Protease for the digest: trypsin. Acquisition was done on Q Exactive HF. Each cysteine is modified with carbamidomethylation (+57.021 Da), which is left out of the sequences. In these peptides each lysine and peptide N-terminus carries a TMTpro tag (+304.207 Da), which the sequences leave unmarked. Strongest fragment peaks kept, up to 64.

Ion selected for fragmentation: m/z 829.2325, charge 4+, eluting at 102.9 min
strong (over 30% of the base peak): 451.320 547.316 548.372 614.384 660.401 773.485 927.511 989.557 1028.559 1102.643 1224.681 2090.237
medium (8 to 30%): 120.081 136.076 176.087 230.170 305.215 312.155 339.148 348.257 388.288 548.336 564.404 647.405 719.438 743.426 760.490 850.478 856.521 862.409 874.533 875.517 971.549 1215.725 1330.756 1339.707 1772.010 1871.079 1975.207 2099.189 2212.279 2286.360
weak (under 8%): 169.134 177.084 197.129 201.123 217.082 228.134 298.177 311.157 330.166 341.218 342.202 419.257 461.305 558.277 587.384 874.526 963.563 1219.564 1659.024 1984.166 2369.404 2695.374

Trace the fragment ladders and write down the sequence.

The precursor ion at m/z 829.2325 carries charge 4+, so its neutral mass is 3312.901 Da.

The y series goes from the C-terminus, and its starting value is water plus a proton (19.018):
y1 451.320: +432.302 = K(+304.21)
y2 614.384: +163.064 = Y
y3 743.426: +129.042 = E
y5 927.511: +184.085 = tentatively P + S, order unknown
y6 1028.559: +101.048 = T
y8 1224.681: +196.122 = tentatively P + V, order unknown
y9 1339.707: +115.026 = D
y10 1772.010: +432.303 = K(+304.21)
y11 1871.079: +99.069 = V
y12 1984.166: +113.087 = L/I
y13 2099.189: +115.023 = D
y14 2212.279: +113.090 = L/I
Between the last y ion and the whole peptide (MH+): 1101.63 = an open gap

Stepping through the b ions from the N-terminus, beginning from a proton (1.007):
b1 419.257: +418.250 = N with the terminal +304.21
b2 547.316: +128.059 = Q
b3 660.401: +113.085 = L/I
b4 773.485: +113.084 = L/I
b5 874.533: +101.048 = T
b6 989.557: +115.024 = D
b7 1102.643: +113.086 = L/I
b8 1215.725: +113.082 = L/I
b9 1330.756: +115.031 = D
b 1975.207: +644.451 = an open gap
b 2090.237: +115.030 = D
b 2286.360: +196.123 = tentatively P + V, order unknown

Reading, N- to C-terminus: NQLLTDLLDLVKD(196.123 Da)T(184.085 Da)EYK (unresolved stretches are given as masses). L = Leu or Ile.

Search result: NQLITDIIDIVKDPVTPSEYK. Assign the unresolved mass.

- PV: calculated 196.121, observed 196.123
- PS: calculated 184.085, observed 184.085
The whole peptide comes to 3312.900 Da, against 3312.901 measured.

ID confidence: near certain
Peak identities: [(451.320, "y1"), (614.384, "y2"), (743.426, "y3"), (927.511, "y5"), (1028.559, "y6"), (1224.681, "y8"), (1339.707, "y9"), (1772.010, "y10"), (1871.079, "y11"), (1984.166, "y12"), (2099.189, "y13"), (2212.279, "y14"), (419.257, "b1"), (547.316, "b2"), (660.401, "b3"), (773.485, "b4"), (874.533, "b5"), (989.557, "b6"), (1102.643, "b7"), (1215.725, "b8"), (1330.756, "b9"), (1975.207, "b12"), (2090.237, "b13"), (2286.360, "b15"), (856.521, "b5-H2O"), (971.549, "b6-H2O"), (2369.404, "b16-H2O"), (169.134, "int(PV-CO)"), (197.129, "int(PV)"), (201.123, "int(VT)"), (217.082, "int(TD)"), (298.177, "int(PVT)"), (312.155, "int(DPV)"), (330.166, "int(ITD)"), (342.202, "int(DII)"), (548.336, "int(KD)"), (647.405, "int(VKD)"), (760.490, "int(DIVK)"), (136.076, "imm. Y"), (305.215, "tag ion")]